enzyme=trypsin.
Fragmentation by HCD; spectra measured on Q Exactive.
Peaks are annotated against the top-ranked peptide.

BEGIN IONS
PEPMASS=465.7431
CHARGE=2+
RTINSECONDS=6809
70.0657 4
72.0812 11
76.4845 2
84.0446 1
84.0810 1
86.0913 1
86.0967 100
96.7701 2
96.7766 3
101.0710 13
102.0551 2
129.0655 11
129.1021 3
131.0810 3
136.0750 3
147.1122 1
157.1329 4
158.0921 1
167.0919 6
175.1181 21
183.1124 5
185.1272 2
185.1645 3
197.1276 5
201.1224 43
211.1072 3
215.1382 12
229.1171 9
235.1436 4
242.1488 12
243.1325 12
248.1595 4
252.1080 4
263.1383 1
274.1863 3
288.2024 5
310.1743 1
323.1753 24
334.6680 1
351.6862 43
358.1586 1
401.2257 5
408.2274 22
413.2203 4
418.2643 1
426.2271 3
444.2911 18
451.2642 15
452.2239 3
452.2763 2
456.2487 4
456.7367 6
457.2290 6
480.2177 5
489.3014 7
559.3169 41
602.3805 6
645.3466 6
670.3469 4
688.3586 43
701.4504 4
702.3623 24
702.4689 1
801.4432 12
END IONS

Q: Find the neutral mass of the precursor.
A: 929.472 Da. Working: subtract the proton mass 1.00728 from the m/z, then multiply by 2.

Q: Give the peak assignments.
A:
- 86.0967: imm(L/I)
- 136.0750: imm(Y)
- 158.0921: y1-NH3
- 175.1181: y1
- 201.1224: a2
- 211.1072: b2-H2O
- 229.1171: b2
- 252.1080: internal GH[Carbamidomethyl]
- 288.2024: y2
- 323.1753: y4^2
- 351.6862: y5^2
- 408.2274: y6^2
- 451.2642: y3
- 452.2239: a4
- 456.7367: precursor-H2O^2
- 457.2290: precursor-NH3^2
- 480.2177: b4
- 645.3466: y4
- 702.3623: y5

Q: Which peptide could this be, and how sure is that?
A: DLGH[Carbamidomethyl]YLR
Estimated probability: 0.90